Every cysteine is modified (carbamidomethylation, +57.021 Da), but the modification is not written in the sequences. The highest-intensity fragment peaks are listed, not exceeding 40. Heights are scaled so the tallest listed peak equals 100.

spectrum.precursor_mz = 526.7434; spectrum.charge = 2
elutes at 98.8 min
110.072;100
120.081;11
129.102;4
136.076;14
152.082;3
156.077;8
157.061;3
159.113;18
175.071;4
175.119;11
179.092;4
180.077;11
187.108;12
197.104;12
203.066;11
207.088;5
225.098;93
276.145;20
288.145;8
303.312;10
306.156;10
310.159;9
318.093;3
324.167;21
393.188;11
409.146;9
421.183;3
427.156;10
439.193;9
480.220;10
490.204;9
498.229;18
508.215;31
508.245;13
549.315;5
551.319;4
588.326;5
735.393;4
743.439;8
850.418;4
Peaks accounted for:
175.119  y1
588.326  y4
735.393  y5
850.418  y6
203.066  b2
318.093  b3
175.071  a2
120.081  immonium F
Candidate peptides: {"SDDFNWLR": "65%", "other": "35%"}
Precursor neutral mass: 1051.472 Da

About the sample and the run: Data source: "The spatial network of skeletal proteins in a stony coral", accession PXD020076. Source organism: Stylophora pistillata. The sample: material: skeleton (cleaned skeletal powder); treatment: BS3 cross-linking; extract: EDTA-soluble skeletal organic matrix. The enzyme used for digestion was trypsin. Source instrument: Q Exactive HF.